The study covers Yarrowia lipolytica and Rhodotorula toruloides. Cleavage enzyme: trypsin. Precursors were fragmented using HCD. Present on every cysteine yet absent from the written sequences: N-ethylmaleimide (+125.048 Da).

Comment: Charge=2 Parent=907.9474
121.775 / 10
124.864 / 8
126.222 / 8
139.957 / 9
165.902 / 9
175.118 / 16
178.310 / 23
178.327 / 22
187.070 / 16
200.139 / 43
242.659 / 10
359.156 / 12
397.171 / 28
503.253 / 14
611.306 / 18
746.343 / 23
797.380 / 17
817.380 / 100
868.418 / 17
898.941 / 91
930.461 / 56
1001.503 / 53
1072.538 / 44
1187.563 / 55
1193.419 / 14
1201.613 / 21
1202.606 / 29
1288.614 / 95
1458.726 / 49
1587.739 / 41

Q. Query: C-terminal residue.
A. Arginine, symbol R.

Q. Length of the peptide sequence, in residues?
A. Length: 17 residues.

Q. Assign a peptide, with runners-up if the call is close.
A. QVEGLTDAAIAQDEAQR
Conf.: 99%

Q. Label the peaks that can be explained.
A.
y1: 175.118
internal EG: 187.070
a2: 200.139
internal TDAA: 359.156
b4-NH3: 397.171
y4: 503.253
b6-NH3: 611.306
y6: 746.343
y7: 817.380
precursor-H2O²⁺: 898.941
y8: 930.461
y9: 1001.503
y10: 1072.538
y11: 1187.563
y12: 1288.614
y14: 1458.726